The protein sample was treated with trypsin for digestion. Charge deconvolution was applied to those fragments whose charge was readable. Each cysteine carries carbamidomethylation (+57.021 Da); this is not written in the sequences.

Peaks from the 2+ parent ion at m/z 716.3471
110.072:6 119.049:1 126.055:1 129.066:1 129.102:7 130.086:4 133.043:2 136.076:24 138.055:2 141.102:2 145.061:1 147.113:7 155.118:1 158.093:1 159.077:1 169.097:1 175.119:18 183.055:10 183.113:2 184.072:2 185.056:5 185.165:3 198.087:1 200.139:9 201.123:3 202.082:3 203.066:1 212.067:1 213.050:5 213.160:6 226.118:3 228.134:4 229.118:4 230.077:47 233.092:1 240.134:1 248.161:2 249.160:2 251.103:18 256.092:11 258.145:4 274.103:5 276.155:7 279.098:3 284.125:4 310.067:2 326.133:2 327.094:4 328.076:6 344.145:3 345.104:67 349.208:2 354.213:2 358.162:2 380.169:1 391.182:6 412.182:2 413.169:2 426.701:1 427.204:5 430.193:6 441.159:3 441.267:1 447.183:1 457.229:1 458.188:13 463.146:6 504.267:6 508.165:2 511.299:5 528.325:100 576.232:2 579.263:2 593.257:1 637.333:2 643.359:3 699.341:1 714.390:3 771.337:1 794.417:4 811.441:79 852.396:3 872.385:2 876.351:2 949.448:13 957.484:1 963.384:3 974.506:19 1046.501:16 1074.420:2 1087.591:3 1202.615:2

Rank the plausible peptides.
NDDLYPADPQKR
Estimated confidence: very high
Other contenders: none found

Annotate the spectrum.
y4: 528.325
y7: 811.441
b3: 345.104
b2: 230.077
Y immonium: 136.076
y8: 974.506
y1: 175.119
b4: 458.188
a4: 430.193
b3-NH3: 328.076
y4-NH3: 511.299
b2-NH3: 213.050
y7-NH3: 794.417
DL internal: 229.118
PAD internal: 284.125
b3-H2O: 327.094
a2: 202.082
PQ internal: 226.118
DL-CO internal: 201.123
y6: 714.390
y9: 1087.591
b4-NH3: 441.159
DDL internal: 344.145
PQK internal: 354.213
PADPQK internal: 637.333
y10: 1202.615
ADPQ internal: 412.182
PA-CO internal: 141.102
PA internal: 169.097
b7-H2O: 771.337
y1-NH3: 158.093
b2-H2O: 212.067
y8-NH3: 957.484